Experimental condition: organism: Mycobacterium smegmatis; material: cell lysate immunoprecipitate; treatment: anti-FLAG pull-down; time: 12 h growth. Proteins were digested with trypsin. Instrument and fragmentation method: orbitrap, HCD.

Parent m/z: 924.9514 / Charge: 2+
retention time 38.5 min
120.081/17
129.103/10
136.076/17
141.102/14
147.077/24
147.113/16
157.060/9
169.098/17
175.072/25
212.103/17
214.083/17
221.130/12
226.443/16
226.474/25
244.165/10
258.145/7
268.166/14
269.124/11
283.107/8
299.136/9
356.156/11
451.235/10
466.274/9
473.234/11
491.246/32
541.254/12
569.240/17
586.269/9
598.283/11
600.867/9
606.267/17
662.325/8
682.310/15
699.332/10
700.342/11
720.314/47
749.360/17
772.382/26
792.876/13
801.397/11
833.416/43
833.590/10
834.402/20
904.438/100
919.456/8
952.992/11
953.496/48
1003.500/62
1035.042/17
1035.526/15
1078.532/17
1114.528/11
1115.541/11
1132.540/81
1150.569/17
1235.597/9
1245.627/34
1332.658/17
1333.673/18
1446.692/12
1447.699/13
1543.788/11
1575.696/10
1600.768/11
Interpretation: FTGPNSLEVALNDGGTEK (prob. 0.99)
PTMs: none; Mass error: -1.0 ppm; Bond coverage: 13 of 17; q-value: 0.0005
Peaks accounted for: 120.081 immonium F, 129.103 y1-18, 147.113 y1, 212.103 int. PN, 221.130 a2, 258.145 y2-18, 269.124 int. GPN, 299.136 int. PNS, 356.156 int. GPNS, 473.234 y5-18, 491.246 y5, 586.269 b6-18, 606.267 y6, 700.342 b7-17, 720.314 y7, 772.382 y15(2+), 833.416 y8, 904.438 y9, 1003.500 y10, 1114.528 y11-18, 1115.541 y11-17, 1132.540 y11, 1245.627 y12, 1332.658 y13, 1446.692 y14, 1447.699 y14+i, 1543.788 y15, 1600.768 y16